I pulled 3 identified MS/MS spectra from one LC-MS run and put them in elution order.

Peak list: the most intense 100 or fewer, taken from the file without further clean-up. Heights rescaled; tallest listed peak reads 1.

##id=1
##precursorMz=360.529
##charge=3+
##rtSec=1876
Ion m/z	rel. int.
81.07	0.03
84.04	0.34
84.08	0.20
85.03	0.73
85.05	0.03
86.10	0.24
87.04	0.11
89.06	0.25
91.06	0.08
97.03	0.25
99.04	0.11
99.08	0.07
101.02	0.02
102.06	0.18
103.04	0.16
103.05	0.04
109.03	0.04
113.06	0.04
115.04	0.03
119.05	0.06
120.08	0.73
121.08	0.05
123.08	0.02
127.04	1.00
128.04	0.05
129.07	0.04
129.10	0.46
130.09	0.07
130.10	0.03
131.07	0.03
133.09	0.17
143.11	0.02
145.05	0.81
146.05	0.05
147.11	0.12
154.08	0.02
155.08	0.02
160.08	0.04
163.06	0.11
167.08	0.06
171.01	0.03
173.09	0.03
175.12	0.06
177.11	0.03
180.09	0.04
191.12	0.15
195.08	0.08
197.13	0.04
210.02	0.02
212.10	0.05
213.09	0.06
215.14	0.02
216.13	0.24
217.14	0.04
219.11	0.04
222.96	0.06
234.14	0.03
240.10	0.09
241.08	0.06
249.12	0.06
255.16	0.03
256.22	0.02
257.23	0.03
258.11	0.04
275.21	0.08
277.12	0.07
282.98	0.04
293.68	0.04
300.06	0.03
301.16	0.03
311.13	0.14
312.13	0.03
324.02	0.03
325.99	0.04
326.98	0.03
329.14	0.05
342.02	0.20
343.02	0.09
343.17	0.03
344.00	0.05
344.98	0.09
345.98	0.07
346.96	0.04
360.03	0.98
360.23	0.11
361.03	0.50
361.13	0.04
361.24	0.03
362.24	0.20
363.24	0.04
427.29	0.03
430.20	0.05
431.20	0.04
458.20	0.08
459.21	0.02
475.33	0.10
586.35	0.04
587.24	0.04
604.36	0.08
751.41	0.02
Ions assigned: imm(E-H2O) = 84.04; imm(K-NH3) = 84.08; imm(E-H2O) M+1 = 85.05; imm(L/I) = 86.10; imm(E) = 102.06; imm(F) = 120.08; imm(F) M+1 = 121.08; y1-H2O = 129.10; y1-NH3 = 130.09; y1-H2O M+1 = 130.10; y1 = 147.11; b2-H2O = 240.10; b2-NH3 = 241.08; b2 = 258.11; y2 = 275.21; y5-H2O++ = 293.68; b3-H2O = 311.13; b3 = 329.14; y3 = 362.24; b4-H2O = 458.20; b4-H2O M+1 = 459.21; y4 = 475.33; y5-H2O = 586.35; b5-H2O = 587.24; y5 = 604.36
Proposed sequence: QEAFEISKK
Assignment confidence: 99%

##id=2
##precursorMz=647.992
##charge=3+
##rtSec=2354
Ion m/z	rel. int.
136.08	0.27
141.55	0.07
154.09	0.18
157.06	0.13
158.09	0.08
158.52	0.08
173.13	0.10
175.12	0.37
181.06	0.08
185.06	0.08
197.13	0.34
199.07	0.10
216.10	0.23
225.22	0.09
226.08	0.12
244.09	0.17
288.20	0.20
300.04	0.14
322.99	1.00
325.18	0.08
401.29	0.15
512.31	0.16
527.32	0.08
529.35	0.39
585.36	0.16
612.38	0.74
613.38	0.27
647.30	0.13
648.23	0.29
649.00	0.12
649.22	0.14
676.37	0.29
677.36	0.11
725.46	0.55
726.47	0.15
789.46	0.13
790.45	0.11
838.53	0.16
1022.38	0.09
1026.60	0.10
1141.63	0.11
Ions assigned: imm(Y) = 136.08; y1 = 175.12; a2 = 216.10; b2-H2O = 226.08; b2 = 244.09; y2 = 288.20; y3 = 401.29; y4-NH3 = 512.31; y4 = 529.35; y5-CH4SO = 612.38; y5-CH4SO M+1 = 613.38; y5 = 676.37; y6-CH4SO = 725.46; y6-CH4SO M+1 = 726.47; y6 = 789.46
Proposed sequence: NEDSYKDSTLIM[Oxidation]QLLR
Assignment confidence: 90%

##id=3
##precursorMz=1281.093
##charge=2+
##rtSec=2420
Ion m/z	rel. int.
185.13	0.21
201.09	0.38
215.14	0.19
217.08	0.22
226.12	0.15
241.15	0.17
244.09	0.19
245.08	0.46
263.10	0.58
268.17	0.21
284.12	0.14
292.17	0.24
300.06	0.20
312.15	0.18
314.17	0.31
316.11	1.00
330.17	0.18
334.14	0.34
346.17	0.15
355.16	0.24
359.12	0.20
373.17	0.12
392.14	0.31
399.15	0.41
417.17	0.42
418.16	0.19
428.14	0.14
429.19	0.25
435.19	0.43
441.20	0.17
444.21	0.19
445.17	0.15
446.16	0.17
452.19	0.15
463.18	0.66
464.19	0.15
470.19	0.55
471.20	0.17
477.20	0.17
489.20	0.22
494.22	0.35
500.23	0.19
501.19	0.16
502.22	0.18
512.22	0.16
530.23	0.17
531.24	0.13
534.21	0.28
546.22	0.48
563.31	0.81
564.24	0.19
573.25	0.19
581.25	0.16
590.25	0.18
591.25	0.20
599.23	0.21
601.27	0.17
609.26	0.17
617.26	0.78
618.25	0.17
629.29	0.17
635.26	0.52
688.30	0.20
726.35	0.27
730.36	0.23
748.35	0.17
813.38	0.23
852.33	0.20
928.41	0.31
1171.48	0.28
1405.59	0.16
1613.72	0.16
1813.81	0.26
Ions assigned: y2-H2O = 215.14; a3 = 292.17; int. EAI = 314.17; int. DEA = 316.11; int. LDT = 330.17; int. NED = 359.12; int. FDE = 392.14; b4-H2O = 417.17; int. DEAI = 429.19; b4 = 435.19; int. AFDE = 463.18; int. DSYK = 494.22; b5-H2O = 546.22; y5 = 563.31; b5 = 564.24; b6-H2O = 617.26; b6 = 635.26; b7-H2O = 730.36; b7 = 748.35; y7 = 813.38; y8 = 928.41; y14 = 1613.72; y16 = 1813.81
Proposed sequence: TAFDEAIAELDTLNEDSYKDSTL
Assignment confidence: 90%

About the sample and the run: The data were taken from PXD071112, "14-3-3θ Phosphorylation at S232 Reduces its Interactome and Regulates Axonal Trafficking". The sample is from Mus musculus. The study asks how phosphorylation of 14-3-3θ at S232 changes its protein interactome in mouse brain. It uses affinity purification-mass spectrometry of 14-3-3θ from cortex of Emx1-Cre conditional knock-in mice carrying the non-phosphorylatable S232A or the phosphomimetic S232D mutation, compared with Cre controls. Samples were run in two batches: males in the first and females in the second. The digestion used trypsin. The spectra come from LTQ Orbitrap Velos, and fragmentation was by HCD.